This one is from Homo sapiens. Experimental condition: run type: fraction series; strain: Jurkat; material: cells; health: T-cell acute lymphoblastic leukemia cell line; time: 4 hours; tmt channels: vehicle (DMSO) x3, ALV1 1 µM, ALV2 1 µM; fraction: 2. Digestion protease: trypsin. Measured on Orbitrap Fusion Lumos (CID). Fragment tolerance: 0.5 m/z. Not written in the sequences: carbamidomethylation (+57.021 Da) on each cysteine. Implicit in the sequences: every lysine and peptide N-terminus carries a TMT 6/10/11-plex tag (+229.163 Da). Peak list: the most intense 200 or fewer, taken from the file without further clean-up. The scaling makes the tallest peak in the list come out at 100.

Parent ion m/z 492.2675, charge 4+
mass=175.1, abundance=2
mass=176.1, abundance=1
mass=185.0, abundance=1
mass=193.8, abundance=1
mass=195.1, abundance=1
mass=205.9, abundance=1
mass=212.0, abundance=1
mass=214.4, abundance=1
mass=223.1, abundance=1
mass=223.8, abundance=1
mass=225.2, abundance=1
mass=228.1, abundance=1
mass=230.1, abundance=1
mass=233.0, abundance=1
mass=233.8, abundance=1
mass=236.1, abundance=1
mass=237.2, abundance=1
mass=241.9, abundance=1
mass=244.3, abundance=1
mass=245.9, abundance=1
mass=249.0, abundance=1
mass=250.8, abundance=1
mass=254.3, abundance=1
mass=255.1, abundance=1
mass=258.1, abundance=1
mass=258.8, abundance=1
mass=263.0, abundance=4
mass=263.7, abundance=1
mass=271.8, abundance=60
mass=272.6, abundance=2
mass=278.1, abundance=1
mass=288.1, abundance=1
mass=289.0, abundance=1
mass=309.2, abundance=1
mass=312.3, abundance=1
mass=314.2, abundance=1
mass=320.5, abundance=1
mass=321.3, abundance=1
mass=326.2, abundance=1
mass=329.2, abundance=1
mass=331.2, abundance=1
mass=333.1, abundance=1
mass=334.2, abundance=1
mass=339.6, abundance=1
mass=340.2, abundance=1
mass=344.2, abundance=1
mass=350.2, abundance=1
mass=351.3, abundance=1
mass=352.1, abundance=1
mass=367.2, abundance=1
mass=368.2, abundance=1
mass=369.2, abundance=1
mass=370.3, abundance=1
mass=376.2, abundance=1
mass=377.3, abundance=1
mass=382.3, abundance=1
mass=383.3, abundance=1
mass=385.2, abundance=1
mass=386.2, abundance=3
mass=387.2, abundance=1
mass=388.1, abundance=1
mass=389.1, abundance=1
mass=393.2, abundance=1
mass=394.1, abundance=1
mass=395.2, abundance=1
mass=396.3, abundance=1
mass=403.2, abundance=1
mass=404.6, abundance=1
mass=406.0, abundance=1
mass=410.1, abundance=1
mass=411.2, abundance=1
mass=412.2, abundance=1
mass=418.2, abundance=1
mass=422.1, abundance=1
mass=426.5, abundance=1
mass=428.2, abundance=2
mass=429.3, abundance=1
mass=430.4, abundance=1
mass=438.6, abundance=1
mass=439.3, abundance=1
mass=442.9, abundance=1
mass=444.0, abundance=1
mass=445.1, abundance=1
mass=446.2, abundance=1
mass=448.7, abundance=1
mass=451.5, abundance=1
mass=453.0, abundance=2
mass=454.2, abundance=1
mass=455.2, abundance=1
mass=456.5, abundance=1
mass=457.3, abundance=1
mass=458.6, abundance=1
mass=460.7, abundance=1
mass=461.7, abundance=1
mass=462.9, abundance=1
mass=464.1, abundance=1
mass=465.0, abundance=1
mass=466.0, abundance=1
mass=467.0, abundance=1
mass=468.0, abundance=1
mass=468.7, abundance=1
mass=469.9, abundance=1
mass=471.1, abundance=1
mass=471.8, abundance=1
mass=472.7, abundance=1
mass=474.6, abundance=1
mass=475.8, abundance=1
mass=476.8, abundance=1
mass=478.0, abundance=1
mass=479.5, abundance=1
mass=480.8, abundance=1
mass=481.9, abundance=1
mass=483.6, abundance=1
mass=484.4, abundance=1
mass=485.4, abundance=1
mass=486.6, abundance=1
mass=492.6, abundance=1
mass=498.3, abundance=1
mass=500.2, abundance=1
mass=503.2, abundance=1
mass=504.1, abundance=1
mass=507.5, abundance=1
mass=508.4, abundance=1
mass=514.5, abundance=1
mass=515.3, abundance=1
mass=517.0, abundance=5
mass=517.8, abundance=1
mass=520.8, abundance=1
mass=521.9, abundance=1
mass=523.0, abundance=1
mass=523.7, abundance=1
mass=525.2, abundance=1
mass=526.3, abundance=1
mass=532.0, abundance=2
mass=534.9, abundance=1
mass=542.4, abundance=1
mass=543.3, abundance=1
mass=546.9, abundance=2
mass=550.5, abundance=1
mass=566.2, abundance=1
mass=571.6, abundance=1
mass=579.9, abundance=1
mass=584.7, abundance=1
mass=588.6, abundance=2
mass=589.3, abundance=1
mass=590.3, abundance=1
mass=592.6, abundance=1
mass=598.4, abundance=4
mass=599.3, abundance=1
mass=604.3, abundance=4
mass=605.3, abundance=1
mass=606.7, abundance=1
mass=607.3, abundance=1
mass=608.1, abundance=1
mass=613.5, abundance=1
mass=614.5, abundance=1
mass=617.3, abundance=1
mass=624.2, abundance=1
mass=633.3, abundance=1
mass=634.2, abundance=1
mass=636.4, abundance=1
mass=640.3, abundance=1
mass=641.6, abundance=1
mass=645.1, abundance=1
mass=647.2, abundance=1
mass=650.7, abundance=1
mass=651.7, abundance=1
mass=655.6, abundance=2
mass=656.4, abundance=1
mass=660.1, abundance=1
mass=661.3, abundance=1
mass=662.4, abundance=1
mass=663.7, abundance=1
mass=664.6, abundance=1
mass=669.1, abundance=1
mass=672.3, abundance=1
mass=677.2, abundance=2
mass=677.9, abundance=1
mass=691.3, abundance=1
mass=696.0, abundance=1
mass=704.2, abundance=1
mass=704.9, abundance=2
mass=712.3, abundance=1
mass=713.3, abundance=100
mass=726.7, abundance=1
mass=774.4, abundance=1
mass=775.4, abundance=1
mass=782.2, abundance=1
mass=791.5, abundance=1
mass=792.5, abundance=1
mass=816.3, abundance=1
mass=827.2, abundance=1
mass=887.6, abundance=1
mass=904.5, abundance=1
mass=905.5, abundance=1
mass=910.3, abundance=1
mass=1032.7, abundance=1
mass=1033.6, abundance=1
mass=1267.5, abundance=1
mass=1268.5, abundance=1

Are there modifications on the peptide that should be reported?
No modifications to list.

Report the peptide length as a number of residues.
Residues: 13.

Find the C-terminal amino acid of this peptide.
The residue is arginine (R).

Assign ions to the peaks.
271.8 is y4^2, 588.6 is y9^2, 517.0 is b6^2, 598.4 is b7^2, 655.6 is b8^2, 713.3 is b9^2, 428.2 is y3-17, 429.3 is y3-17 M+1

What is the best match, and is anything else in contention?
REYLLQYNDPNRR [99%]

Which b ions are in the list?
b6, b7, b8 and b9.

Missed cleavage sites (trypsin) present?
2; cleavage was missed after R1 and R12.

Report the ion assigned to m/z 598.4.
The peak at m/z 598.4 comes from b7^2, that is, the first 7 residues (REYLLQY), charge 2+.

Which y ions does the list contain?
y4 and y9.